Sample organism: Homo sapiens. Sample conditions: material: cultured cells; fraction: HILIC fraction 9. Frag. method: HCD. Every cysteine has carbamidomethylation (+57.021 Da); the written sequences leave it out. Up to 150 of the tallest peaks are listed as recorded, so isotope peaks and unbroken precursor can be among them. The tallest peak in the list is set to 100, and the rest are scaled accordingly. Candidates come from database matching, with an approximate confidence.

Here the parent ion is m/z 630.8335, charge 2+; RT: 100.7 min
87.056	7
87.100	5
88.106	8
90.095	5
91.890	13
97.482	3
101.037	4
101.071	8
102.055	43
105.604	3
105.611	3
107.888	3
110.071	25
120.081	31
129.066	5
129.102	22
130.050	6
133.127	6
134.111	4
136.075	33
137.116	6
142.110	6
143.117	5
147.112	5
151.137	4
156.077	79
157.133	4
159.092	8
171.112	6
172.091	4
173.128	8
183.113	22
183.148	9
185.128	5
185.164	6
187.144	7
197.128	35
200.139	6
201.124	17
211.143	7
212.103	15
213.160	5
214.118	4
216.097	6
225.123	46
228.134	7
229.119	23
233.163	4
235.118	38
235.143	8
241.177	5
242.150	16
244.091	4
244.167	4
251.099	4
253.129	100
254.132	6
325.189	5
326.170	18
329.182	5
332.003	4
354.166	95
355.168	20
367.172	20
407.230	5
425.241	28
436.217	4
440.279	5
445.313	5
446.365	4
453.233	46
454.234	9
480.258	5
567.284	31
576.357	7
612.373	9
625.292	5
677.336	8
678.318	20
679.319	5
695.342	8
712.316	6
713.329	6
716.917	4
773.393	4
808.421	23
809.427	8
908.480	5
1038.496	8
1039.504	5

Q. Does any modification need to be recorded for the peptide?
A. Yes - cyclisation to pyroglutamate on the N-terminus.

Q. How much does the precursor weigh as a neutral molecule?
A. M = (m/z − 1.00728) × 2 = 1259.652 Da.

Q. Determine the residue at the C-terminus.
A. H, that is, histidine.

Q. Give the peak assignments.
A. 156.08 -> y1 +H; 253.13 -> y2 +P; 367.17 -> y3 +N; 480.26 -> y4 +I; 567.28 -> y5 +S; 695.34 -> y6 +Q; 808.42 -> y7 +L; 225.12 -> b2 +[Gln->pyro-Glu]-QL; 354.17 -> b3 +E; 453.23 -> b4 +V; 235.12 -> y2-H2O; 677.34 -> y6-H2O; 678.32 -> y6-NH3; 197.13 -> a2; 326.17 -> a3; 425.24 -> a4; 173.13 -> int(SI-CO); 183.11 -> int(SI-H2O); 185.16 -> int(VL-CO); 200.14 -> int(IN-CO); 201.12 -> int(SI); 212.10 -> int(NP); 213.16 -> int(VL); 216.10 -> int(QS); 228.13 -> int(IN); 229.12 -> int(EV); 242.15 -> int(LQ); 325.19 -> int(INP); 329.18 -> int(LQS); 87.06 -> immonium N; 101.07 -> immonium Q; 102.06 -> immonium E; 110.07 -> immonium H; 254.13 -> y2 M+1; 355.17 -> b3 M+1; 454.23 -> b4 M+1; 679.32 -> y6-NH3 M+1; 809.43 -> y7 M+1

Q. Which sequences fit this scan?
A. {"[Gln->pyro-Glu]-QLEVLQSINPH": "99%"}

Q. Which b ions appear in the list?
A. b2, b3 and b4.

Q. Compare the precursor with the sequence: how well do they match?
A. Theoretical m/z 630.8328; mass error +1.1 ppm.

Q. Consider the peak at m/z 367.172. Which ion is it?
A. That's y3 at m/z 367.172, in other words the last 3 residues (NPH), charge 1+.

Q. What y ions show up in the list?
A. y1, y2, y3, y4, y5, y6 and y7.